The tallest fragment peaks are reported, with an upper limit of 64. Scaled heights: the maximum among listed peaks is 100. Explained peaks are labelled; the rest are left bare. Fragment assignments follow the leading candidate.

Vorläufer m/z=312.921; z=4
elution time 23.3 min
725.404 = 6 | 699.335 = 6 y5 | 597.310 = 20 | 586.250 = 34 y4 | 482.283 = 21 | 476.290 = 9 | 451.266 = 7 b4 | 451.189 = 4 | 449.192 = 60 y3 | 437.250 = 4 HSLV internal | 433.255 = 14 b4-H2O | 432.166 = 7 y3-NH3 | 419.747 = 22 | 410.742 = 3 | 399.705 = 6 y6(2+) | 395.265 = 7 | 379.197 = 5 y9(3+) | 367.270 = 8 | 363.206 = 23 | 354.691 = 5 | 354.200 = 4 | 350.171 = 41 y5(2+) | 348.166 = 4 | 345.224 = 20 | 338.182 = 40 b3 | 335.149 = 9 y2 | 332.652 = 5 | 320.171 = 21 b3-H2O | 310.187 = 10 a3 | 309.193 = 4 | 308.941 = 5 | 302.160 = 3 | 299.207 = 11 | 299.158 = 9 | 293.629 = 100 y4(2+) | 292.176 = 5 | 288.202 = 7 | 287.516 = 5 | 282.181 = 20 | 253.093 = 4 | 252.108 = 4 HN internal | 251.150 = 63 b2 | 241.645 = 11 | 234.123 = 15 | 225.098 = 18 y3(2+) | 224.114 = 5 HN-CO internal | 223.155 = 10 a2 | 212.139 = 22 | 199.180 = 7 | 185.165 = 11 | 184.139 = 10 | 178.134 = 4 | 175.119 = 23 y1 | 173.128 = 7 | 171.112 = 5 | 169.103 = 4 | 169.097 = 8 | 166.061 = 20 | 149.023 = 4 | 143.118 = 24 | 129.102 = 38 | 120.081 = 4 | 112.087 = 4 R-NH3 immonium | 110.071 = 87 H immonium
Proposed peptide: IHSLVLHNC(cam)R
P(correct): 99%
Close rivals: none
Chemical formula: C53H89N19O14S
Monoisotopic mass: 1247.6557 Da
Source protein: Titin (TTN, Q8WZ42)
Species: Homo sapiens
Residues the ladder does not order: none

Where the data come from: Taxonomy: Homo sapiens. The protein sample was treated with trypsin for digestion. Which fragmentation method? HCD.